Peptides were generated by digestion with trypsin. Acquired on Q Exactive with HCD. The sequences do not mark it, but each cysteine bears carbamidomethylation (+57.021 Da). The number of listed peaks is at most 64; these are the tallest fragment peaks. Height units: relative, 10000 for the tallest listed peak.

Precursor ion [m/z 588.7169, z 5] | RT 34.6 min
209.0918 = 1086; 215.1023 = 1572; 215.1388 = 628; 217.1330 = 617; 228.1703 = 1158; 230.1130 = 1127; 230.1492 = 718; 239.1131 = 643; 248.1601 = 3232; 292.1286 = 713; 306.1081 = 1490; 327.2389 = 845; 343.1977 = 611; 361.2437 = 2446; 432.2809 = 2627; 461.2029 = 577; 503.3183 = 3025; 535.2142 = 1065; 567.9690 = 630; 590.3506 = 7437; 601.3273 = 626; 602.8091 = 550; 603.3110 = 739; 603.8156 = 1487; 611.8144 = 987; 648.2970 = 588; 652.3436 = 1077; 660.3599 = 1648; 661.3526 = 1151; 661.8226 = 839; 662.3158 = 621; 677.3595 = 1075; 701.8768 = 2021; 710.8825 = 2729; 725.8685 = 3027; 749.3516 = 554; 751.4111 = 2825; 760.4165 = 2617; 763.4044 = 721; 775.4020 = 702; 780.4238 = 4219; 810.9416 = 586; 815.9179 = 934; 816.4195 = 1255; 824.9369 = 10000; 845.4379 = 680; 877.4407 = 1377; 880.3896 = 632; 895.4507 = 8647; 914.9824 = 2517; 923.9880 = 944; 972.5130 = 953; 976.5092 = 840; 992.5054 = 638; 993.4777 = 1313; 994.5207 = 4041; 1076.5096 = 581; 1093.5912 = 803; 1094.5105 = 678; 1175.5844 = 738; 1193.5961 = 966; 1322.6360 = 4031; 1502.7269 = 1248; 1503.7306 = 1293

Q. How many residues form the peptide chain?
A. Length: 27 residues.

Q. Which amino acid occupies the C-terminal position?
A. The residue is lysine (K).

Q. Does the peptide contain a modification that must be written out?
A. Yes. To be listed: oxidation to kynurenine on W21.

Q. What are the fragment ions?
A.
248.1601 → y2 +TK
361.2437 → y3 +L
432.2809 → y4 +A
503.3183 → y5 +A
590.3506 → y6 +S
780.4238 → y7 +W(kyn)
895.4507 → y8 +D
994.5207 → y9 +V
1093.5912 → y10 +V
327.2389 → b3 +VVK
972.5130 → b9
603.8156 → b11++ +PH
660.3599 → b12++ +I
710.8825 → b13++ +T
760.4165 → b14++ +V
824.9369 → b15++ +E
923.9880 → b17++ +PT
230.1492 → y2-H2O
763.4044 → y7-NH3
877.4407 → y8-H2O
976.5092 → y9-H2O
701.8768 → b13-H2O++
751.4111 → b14-H2O++
816.4195 → b15-NH3++
914.9824 → b17-H2O++
215.1023 → int(VD)
215.1388 → int(IT)
228.1703 → int(VK)
230.1130 → int(SAA)
306.1081 → int(DW(kyn))
343.1977 → int(SAAL)
461.2029 → int(PFTD)
677.3595 → int(PHITVE)

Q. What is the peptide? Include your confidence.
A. VVKPFTDANPHITVEPTVVDW(kyn)SAALTK
Estimated confidence: 90%

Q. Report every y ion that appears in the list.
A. y2, y3, y4, y5, y6, y7, y8, y9 and y10.